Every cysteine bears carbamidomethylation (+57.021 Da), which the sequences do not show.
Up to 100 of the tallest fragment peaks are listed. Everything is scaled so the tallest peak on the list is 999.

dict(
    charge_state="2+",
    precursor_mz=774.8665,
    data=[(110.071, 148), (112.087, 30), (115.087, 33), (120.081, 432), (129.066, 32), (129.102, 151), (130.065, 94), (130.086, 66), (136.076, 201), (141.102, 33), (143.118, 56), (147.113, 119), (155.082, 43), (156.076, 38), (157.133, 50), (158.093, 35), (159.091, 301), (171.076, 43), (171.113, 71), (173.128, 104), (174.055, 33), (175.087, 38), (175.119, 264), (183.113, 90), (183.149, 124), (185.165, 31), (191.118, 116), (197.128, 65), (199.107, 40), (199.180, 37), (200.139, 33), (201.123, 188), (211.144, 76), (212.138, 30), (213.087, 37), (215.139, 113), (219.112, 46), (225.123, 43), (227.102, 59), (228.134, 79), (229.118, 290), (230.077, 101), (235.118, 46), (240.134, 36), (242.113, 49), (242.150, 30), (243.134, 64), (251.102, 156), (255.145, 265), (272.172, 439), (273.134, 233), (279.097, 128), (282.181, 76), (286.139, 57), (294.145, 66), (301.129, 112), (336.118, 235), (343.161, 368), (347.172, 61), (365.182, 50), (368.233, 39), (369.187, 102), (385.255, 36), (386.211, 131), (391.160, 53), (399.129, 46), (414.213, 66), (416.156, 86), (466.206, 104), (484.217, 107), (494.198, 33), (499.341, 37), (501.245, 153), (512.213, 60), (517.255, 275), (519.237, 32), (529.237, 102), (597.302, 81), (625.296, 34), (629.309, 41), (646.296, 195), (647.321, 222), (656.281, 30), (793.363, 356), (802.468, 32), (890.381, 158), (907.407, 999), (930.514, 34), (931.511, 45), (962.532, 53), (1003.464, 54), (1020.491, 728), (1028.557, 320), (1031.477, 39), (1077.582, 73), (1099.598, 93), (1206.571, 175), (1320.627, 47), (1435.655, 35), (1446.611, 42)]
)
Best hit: LDNWLNFEMNPR 99%
Modified residues: none
Mass error: -0.4 ppm
Backbone bonds with an ion: 10 of 11
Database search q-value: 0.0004
Labelled peaks: imm. R-NH3 112.087 | imm. F 120.081 | y1-NH3 158.093 | imm. W 159.091 | y1 175.119 | internal LN-CO 200.139 | a2 201.123 | internal LN 228.134 | b2 229.118 | internal DN 230.077 | y2-NH3 255.145 | y2 272.172 | internal NW-CO 273.134 | internal NW 301.129 | b3 343.161 | y3-NH3 369.187 | y3 386.211 | internal NFE 391.160 | internal NWL 414.213 | internal DNW 416.156 | a4 501.245 | b4-NH3 512.213 | y4 517.255 | b4 529.237 | b5-NH3 625.296 | y5 646.296 | y6 793.363 | y7-NH3 890.381 | y7 907.407 | y8-NH3 1003.464 | y8 1020.491 | y9 1206.571

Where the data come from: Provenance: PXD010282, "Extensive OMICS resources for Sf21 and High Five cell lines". Species listed for the study: Spodoptera frugiperda and Trichoplusia ni. Experimental condition: strain: Sf21; material: cells; extract: tryptic peptides, high pH reversed-phase prefractionated; method: MaxQuant Andromeda peak list, HCD FTMS. Cleavage enzyme: trypsin. Where isotope peaks gave a fragment's charge, it was converted to its singly charged m/z.